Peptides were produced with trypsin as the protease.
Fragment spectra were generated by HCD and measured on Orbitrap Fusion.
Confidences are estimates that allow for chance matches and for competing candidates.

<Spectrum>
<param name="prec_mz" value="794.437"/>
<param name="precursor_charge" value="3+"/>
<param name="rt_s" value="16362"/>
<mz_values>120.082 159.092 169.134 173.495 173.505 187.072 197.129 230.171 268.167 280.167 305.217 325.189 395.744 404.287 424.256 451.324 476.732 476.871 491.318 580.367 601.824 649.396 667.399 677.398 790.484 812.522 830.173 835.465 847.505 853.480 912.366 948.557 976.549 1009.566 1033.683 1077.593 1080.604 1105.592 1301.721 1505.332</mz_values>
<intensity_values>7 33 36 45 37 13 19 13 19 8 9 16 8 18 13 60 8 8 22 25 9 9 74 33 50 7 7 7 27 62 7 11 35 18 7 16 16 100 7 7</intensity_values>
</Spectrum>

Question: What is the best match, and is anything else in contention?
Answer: (tmtpro)-VSWLGEEPVAGVWSEK(tmtpro)
Reliability: confident, 99%
Next best: none close

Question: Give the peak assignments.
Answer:
1105.592,b7
667.399,y3
853.480,y4
451.324,y1
790.484,b4
169.134,internal PV-CO
976.549,b6
159.092,W immonium
677.398,b3
847.505,b5
580.367,y2
491.318,b2
268.167,internal PVA
197.129,internal PV
404.287,b1
1009.566,y6
1080.604,y7
325.189,internal PVAG
1077.593,a7
424.256,internal PVAGV
187.072,internal GE
948.557,a6
305.217,intact tag
835.465,y4-H2O
1301.721,b9

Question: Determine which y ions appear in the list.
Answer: y1, y2, y3, y4, y6 and y7.

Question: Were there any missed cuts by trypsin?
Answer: It has none.

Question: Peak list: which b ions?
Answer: b1, b2, b3, b4, b5, b6, b7 and b9.